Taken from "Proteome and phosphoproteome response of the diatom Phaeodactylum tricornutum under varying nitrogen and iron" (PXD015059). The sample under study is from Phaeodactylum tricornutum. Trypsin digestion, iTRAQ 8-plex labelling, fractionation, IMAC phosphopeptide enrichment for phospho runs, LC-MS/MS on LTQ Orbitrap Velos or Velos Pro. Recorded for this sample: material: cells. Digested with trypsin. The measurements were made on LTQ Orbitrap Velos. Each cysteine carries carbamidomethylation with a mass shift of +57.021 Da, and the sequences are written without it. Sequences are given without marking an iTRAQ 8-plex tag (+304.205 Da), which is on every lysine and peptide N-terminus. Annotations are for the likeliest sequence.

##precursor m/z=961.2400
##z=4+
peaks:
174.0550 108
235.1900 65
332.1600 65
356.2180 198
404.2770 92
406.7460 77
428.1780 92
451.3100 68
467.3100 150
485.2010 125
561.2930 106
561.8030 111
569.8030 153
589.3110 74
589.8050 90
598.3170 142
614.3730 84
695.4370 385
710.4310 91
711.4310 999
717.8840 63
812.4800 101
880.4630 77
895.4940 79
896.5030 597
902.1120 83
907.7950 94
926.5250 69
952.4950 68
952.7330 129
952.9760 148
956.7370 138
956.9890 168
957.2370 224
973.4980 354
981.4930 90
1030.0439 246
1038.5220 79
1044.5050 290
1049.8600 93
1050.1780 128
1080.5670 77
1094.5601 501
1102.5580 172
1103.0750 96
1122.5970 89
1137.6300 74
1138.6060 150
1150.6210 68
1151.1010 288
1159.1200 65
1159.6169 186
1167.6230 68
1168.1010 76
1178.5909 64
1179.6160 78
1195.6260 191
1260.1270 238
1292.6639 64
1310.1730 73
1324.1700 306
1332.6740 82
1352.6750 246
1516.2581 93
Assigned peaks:
- 451.31: y1
- 614.37: y2
- 711.43: y3
- 356.22: y3^2+
- 812.48: y4
- 406.75: y4^2+
- 926.53: y5
- 1138.61: y7
- 569.80: y7^2+
- 1195.63: y8
- 598.32: y8^2+
- 404.28: b1
- 717.88: b10^2+
- 880.46: b13^2+
- 973.50: b15^2+
- 1030.04: b16^2+
- 1094.56: b17^2+
- 1151.10: b18^2+
- 1260.13: b19^2+
- 1324.17: b20^2+
- 1352.68: b21^2+
- 561.29: y7-NH3^2+
- 1178.59: y8-NH3
- 589.31: y8-H2O^2+
- 589.81: y8-NH3^2+
- 956.74: precursor-H2O^4+
- 956.99: precursor-NH3^4+
- 332.16: LW[+31.9898] internal
- 428.18: PDNT internal
- 957.24: precursor-NH3^4+ isotope
Proposed peptide: VQVVM[+15.9949]NTEGRPLDADIELW[+31.9898]QGPDNTPYK (0.90)
PTMs: oxidation on M5 and dioxidation on W19; Formula: C154[13C]14H265N43[15N]2O55S; Theoretical neutral mass: 3840.9454 Da; Explained intensity: 57%; From protein: Uncharacterized protein (PTTT1_LOCUS37588, A0A8J9X4X0); Organism: Phaeodactylum tricornutum; Order not shown by the fragments: Q2-R10, P11-D13, A14-D15, P22-D23